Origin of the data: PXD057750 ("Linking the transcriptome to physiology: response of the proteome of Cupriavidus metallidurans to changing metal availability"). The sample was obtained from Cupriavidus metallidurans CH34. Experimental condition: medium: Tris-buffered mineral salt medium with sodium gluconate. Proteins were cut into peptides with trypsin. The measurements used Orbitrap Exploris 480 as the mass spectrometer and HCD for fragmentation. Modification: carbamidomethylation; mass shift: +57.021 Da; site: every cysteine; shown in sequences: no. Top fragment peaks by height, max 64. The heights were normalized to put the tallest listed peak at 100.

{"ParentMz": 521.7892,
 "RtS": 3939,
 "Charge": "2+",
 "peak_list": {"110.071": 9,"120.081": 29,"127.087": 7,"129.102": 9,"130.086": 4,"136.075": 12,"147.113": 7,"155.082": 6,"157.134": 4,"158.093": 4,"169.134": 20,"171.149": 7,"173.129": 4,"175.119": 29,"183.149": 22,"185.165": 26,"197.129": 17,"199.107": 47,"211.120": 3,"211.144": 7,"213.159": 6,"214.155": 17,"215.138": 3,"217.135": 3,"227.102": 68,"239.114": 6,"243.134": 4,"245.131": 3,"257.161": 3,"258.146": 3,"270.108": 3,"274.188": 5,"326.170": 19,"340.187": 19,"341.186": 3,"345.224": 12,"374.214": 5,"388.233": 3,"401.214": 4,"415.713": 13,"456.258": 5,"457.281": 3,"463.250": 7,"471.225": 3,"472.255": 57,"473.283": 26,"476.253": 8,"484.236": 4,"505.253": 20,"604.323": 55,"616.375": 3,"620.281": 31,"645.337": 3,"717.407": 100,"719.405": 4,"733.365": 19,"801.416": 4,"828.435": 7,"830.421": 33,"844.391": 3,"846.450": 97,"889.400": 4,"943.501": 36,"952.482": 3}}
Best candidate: VPELMQAVR - 99%
Modified residues: none
Elemental formula: C45H79N13O13S
Calculated mass: 1041.5641 Da
Matched intensity: 64%
Bond coverage: 8 of 8
From protein: Exoribonuclease II (RNB)-family protein (Rmet_3056, Q1LIU8)
Location: 601-609
Protein's organism: Cupriavidus metallidurans
Order not shown by the fragments: none
Interpreted peaks:
y1-NH3	158.09
a2	169.13
y1	175.12
b2	197.13
internal-PE-CO	199.11
internal-EL-CO	215.14
internal-LM-CO	217.14
internal-PE	227.10
internal-EL	243.13
internal-LM	245.13
y2-NH3	257.16
y2	274.19
b3	326.17
internal-PEL	340.19
y3	345.22
y4-NH3	456.26
y8-H2O 2+	463.25
internal-PELM	471.23
y8 2+	472.26
y4	473.28
y5	604.32
y6	717.41
y7-H2O	828.44
y7	846.45
y8	943.50